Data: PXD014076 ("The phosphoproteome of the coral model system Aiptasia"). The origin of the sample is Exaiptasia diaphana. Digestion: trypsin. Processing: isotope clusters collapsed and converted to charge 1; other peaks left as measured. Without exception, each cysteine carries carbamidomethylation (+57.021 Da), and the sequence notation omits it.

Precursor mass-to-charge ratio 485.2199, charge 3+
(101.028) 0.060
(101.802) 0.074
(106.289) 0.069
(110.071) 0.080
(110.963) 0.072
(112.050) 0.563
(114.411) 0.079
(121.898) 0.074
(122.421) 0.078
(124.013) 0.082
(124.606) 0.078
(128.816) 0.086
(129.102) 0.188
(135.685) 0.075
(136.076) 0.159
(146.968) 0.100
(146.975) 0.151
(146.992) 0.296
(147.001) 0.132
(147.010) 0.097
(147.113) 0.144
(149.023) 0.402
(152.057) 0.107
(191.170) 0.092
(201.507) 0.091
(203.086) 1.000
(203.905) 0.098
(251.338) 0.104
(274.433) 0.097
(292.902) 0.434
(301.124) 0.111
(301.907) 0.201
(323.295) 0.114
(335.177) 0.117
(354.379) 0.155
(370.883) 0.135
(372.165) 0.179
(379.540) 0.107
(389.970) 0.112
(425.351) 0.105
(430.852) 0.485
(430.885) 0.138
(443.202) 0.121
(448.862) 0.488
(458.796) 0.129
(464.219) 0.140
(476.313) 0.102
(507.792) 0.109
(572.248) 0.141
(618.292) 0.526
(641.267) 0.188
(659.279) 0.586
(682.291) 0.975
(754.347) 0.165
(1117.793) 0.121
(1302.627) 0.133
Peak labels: y1 +K at 147.113, y3 +GM at 335.177, y4 +E at 464.219, y6 +AM(ox) at 682.291, b3 +AYH at 372.165, b4 +A at 443.202, b5 +E at 572.248, b6 +S at 659.279, y1-H2O at 129.102, y6-CH4SO at 618.292, b6-H2O at 641.267, b7-H2O at 754.347, immonium H at 110.071, immonium Y at 136.076
Suggested sequence: AYHAESIAM(ox)EGMK
Estimated probability: 0.99
Elemental formula: C61H96N16O21S2; Precursor error: +0.1 ppm; Share of listed intensity explained: 34%; Protein: LIM zinc-binding domain-containing protein (A0A913YTC3); Position in protein: 36-48; Measured neutral mass: 1452.638 Da